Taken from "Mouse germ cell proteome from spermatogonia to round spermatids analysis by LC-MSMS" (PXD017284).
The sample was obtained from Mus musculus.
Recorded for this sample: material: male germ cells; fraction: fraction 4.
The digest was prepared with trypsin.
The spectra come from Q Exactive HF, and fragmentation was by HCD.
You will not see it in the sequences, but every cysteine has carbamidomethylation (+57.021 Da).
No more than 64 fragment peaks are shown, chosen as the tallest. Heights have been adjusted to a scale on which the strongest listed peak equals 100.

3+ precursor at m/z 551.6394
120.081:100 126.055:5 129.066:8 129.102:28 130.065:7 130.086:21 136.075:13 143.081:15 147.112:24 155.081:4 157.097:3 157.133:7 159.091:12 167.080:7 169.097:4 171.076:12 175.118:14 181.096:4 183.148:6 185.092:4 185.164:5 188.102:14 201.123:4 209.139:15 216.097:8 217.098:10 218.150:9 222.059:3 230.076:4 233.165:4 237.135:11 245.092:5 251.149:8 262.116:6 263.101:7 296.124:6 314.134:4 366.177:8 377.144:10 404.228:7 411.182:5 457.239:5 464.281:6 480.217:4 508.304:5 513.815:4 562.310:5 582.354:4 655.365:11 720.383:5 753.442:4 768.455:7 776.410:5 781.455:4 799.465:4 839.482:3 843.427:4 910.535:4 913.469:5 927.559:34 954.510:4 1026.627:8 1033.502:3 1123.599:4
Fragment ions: y1 +K at 147.112 | y8 at 927.559 | y8 2+ at 464.281 | y9 +V at 1026.627 | y9 2+ at 513.815 | y10 2+ +H at 582.354 | b2 +FN at 262.116 | b3 +D at 377.144 | y1-H2O at 129.102 | y1-NH3 at 130.086 | y8-NH3 at 910.535 | b2-NH3 at 245.092 | DIH internal at 366.177 | NDIH internal at 480.217 | Imm-F at 120.081
ID: FNDIHVPVRLESVK (90%)
PTMs: none; Molecular formula: C75H121N21O21; Calculated monoisotopic mass: 1651.9046 Da; Mass error: -5.0 ppm; Share of listed intensity explained: 45%; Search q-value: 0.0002; Source protein: Sister chromatid cohesion protein PDS5 homolog A (Pds5a, Q6A026); Residues: 331-344; Species: Mus musculus; Residues the ladder does not order: F1-N2, P7-V13